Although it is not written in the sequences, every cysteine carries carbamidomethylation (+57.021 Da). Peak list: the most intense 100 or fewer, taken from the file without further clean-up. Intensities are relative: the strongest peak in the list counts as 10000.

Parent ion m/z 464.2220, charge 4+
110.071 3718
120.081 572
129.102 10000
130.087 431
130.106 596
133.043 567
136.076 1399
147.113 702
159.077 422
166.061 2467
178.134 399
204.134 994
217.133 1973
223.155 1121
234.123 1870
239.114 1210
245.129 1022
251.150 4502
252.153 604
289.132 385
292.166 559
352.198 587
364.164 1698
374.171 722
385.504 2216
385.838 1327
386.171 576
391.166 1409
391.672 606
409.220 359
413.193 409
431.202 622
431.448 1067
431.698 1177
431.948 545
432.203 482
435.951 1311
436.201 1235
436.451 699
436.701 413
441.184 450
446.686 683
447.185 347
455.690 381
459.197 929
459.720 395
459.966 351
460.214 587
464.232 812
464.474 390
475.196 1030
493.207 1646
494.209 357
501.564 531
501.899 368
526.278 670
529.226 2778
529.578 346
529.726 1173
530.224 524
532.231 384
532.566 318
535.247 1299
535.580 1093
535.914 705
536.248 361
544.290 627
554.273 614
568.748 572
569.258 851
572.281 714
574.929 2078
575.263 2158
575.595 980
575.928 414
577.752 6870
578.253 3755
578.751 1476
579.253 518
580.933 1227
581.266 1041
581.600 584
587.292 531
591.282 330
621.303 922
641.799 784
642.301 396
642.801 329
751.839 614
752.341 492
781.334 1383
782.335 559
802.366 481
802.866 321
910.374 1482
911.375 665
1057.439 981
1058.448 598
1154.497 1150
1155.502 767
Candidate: IHTGYKPFECKECGK
Confidence: 99%
Mods: only the fixed ones | Calculated mass: 1852.8600 Da | Precursor error: -0.6 ppm | Intensity explained: 82% | Backbone bonds with an ion: 14 of 14 | Precursor neutral mass: 1852.859 Da | Order not fixed by the main ion series: none
Ion assignments: y_1+ at 147.11, y_2+ at 204.13, y_3+ at 364.16, y_4+ at 493.21, y_5+ at 621.30, y_6+ at 781.33, y_6++ at 391.17, y_7+ at 910.37, y_7++ at 455.69, y_8+ at 1057.44, y_8++ at 529.23, y_9+ at 1154.50, y_9++ at 577.75, y_9+++ at 385.50, y_10++ at 641.80, y_12++ at 751.84, y_12+++ at 501.56, y_13++ at 802.37, y_13+++ at 535.25, y_14+++ at 580.93, y_14++++ at 435.95, b_2+ at 251.15, b_3+ at 352.20, b_4+ at 409.22, b_5+ at 572.28, y_1-H2O+ at 129.10, y_1-NH3+ at 130.09, y_4-H2O+ at 475.20, y_7-H2O++ at 446.69, y_9-H2O++ at 568.75, b_5-H2O+ at 554.27, a_2+ at 223.16, a_5+ at 544.29, precursor-H2O++++ at 459.72, precursor-NH3++++ at 459.97, internal TG at 159.08, internal PF-CO at 217.13, internal HT at 239.11, internal PF at 245.13, internal CK at 289.13, internal YK at 292.17, internal PFE at 374.17, internal HTGY at 459.20, immonium H at 110.07, immonium F at 120.08, immonium C(cam) at 133.04, immonium Y at 136.08, y_1-H2O+ isotope at 130.11, b_2+ isotope at 252.15, y_9+++ isotope at 385.84, y_9+++ 2nd isotope at 386.17, y_6++ isotope at 391.67, y_14++++ isotope at 436.20, y_14++++ 2nd isotope at 436.45, y_14++++ 3rd isotope at 436.70, y_7-H2O++ isotope at 447.19, precursor-NH3++++ isotope at 460.21, y_4+ isotope at 494.21, y_12+++ isotope at 501.90, y_8++ isotope at 529.73, y_8++ 2nd isotope at 530.22, y_13+++ isotope at 535.58, y_13+++ 2nd isotope at 535.91, y_13+++ 3rd isotope at 536.25, y_9++ isotope at 578.25, y_9++ 2nd isotope at 578.75, y_9++ 3rd isotope at 579.25, y_14+++ isotope at 581.27, y_14+++ 2nd isotope at 581.60, y_10++ isotope at 642.30, y_10++ 2nd isotope at 642.80, y_12++ isotope at 752.34, y_6+ isotope at 782.34, y_13++ isotope at 802.87, y_7+ isotope at 911.38, y_8+ isotope at 1058.45, y_9+ isotope at 1155.50

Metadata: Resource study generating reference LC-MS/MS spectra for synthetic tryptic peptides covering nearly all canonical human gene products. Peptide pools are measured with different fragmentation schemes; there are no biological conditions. Experimental condition: run type: standard. Method used for fragmentation: HCD. Sample: chemically synthesised peptides.